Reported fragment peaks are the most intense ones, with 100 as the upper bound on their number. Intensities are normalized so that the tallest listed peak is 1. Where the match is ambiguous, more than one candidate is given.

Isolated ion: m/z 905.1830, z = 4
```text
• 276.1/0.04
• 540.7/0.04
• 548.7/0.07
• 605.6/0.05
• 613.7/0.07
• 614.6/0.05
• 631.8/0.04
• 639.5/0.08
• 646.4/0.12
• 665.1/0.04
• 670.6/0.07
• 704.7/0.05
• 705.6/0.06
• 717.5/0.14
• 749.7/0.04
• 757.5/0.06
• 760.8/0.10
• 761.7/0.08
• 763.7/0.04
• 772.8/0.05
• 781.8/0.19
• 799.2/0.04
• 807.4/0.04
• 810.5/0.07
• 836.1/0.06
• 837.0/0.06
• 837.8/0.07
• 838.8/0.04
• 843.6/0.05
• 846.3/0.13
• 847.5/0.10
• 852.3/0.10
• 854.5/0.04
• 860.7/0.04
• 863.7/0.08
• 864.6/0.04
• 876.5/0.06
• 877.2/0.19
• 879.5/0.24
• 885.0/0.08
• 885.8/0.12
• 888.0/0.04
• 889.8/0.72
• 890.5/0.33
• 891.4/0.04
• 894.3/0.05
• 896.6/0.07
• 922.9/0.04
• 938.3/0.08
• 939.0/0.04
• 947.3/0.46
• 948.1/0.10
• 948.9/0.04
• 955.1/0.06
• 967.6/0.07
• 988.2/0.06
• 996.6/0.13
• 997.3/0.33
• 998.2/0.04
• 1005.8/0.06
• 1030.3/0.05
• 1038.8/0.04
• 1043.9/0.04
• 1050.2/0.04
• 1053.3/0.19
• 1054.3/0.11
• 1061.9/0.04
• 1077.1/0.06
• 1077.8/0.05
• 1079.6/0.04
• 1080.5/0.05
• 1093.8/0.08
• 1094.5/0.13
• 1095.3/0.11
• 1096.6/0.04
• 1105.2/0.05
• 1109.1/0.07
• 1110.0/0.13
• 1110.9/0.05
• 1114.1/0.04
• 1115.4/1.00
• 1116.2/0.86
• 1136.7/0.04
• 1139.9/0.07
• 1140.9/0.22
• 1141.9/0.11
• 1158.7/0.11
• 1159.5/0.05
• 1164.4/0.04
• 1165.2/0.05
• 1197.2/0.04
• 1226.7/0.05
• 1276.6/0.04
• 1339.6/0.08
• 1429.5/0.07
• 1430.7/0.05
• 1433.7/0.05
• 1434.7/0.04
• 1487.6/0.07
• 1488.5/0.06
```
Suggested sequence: DVM[Oxidation]QNHLLQMLC[Propionamide]LVAMEKPASTNSDDVRDEK
Estimated probability: 0.70
Also possible: DVMQNHLLQM[Oxidation]LC[Propionamide]LVAMEKPASTNSDDVRDEK, probability 0.15; DVMQNH[Oxidation]LLQMLC[Propionamide]LVAMEKPASTNSDDVRDEK, probability 0.05
Protein's organism: Homo sapiens; Measured neutral mass: 3616.703 Da
Explained peaks, assuming the first:
- 276.1: y_2
- 646.4: y_5
- 717.5: y_13++
- 781.8: y_14++
- 846.3: y_15++
- 876.5: y_7
- 885.8: b_23+++
- 889.8: b_15-H2O++
- 947.3: y_17++
- 967.6: b_8
- 996.6: y_18++
- 1053.3: y_19++
- 1226.7: b_10
- 1339.6: b_11
- 1433.7: y_13
- 1434.7: y_13 iso1

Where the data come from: The sample was sourced from Homo sapiens. Proteins were proteolysed with trypsin. Data were collected with CID fragmentation on LTQ Orbitrap. Fragment m/z values are accurate only to about 0.5.